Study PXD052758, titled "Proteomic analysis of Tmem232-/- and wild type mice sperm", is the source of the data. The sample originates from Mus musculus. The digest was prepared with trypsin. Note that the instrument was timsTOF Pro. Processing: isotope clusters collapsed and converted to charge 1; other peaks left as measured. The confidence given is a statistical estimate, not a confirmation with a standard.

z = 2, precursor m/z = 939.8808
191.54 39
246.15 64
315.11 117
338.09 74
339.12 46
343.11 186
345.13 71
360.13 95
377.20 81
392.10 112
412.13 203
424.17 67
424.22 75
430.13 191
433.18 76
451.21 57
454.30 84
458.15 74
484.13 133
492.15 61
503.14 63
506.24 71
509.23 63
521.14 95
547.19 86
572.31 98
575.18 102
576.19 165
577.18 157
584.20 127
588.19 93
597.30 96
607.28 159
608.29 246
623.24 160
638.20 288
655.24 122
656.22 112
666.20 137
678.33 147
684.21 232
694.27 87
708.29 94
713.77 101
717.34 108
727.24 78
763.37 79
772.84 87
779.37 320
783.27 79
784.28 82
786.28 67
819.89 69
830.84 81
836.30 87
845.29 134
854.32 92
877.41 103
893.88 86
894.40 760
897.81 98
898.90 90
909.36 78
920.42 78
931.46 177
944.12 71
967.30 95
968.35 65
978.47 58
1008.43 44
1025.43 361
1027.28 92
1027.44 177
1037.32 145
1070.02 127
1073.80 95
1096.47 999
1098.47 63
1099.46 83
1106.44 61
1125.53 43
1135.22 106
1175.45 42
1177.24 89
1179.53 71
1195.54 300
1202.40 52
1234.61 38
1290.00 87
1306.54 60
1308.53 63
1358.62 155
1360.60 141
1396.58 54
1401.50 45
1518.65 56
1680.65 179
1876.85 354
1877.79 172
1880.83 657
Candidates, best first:
- EAC[+57.0215]C[+57.0215]YVAMDTATEMAR	almost certain
Modified residues: carbamidomethylation on C3 and carbamidomethylation on C4 | Error: +2.9 ppm | Share of listed intensity explained: 36% | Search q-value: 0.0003
Annotated peaks: 343.11 b3-H2O, 377.20 y3, 392.10 int. AC[+57.0215]C[+57.0215], 484.13 int. C[+57.0215]C[+57.0215]Y, 503.14 b4-H2O, 506.24 y4, 521.14 b4, 607.28 y5, 666.20 b5-H2O, 678.33 y6, 684.21 b5, 779.37 y7, 783.27 b6, 830.84 y14-H2O++, 836.30 b7-H2O, 854.32 b7, 894.40 y8, 1008.43 y9-NH3, 1025.43 y9, 1096.47 y10, 1195.54 y11, 1358.62 y12, 1518.65 y13